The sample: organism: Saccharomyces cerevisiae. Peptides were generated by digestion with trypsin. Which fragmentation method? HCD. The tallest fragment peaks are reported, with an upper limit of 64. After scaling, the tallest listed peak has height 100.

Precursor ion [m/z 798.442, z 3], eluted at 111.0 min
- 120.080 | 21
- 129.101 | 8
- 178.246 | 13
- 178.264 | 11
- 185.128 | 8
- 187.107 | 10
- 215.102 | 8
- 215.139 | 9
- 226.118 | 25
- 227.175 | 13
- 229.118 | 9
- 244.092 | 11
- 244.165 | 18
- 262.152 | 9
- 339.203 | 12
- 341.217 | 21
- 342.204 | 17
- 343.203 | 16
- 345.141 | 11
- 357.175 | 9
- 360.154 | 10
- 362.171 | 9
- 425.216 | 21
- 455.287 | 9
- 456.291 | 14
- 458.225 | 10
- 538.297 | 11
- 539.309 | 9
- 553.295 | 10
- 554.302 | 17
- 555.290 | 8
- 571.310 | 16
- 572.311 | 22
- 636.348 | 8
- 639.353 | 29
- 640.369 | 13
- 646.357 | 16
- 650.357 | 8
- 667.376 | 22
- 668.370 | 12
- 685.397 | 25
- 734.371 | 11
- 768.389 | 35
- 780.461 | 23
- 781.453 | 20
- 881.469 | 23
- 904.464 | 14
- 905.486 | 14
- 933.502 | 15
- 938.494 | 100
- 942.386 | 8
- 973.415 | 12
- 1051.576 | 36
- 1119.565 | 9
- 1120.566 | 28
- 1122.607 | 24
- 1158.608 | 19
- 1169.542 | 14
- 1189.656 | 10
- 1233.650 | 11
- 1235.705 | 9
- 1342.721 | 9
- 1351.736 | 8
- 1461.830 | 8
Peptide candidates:
* VASFLQSVTPQLALGLETLYSR	0.99
Molecular formula: C109H177N27O33; Explained intensity: 39%; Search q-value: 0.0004; Termini: one end was not made by the enzyme; Order taken from the database: V1-Q6, S7-T9, P10-Q11, S21-R22
Ion assignments:
mz,ion
120.080,Imm-F
262.152,y2
339.203,int PQL
425.216,y3
538.297,y4
553.295,y10-NH3^2
639.353,y5
646.357,b6
768.389,y6
881.469,y7
933.502,b9
938.494,y8
1051.576,y9
1122.607,y10
1158.608,b11
1235.705,y11
1342.721,b13